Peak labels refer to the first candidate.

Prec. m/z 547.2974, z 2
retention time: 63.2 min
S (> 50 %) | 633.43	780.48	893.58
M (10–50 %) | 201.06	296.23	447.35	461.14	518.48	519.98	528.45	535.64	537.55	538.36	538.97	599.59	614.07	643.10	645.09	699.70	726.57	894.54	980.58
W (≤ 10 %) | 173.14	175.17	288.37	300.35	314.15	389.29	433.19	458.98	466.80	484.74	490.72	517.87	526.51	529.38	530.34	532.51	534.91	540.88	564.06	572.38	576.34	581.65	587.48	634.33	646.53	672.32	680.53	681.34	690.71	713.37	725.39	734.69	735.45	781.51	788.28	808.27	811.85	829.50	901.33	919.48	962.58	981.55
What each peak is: 175.17 [y1], 288.37 [y2], 389.29 [y3], 518.48 [y4], 633.43 [y5], 780.48 [y6], 893.58 [y7], 447.35 [y7++], 980.58 [y8], 201.06 [b2], 314.15 [b3], 576.34 [b5], 919.48 [b8], 962.58 [y8-H2O], 296.23 [b3-H2O], 173.14 [a2], 538.36 [precursor-H2O++], 634.33 [y5 isotope], 781.51 [y6 isotope], 894.54 [y7 isotope], 981.55 [y8 isotope]
Candidate: ISLFDETIR
Chance of being right: 99%
Chemical formula: C49H80N12O16; Calculated monoisotopic mass: 1092.5815 Da; Explained intensity: 57%; Bonds covered: 8 of 8; Order taken from the database: none

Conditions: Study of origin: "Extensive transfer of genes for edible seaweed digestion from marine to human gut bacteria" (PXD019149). Source species: Bacteroides thetaiotaomicron. Cells harvested in mid-exponential phase; soluble proteome by sonication, then SDS-PAGE with 10 gel slices and trypsin digestion; nano-UPLC C18 reversed-phase on LTQ-Orbitrap. Experimental condition: strain: 3731. Protease: trypsin. Precursors were fragmented using CID; instrument: LTQ Orbitrap Classic. Fragment tolerance: 0.5 m/z.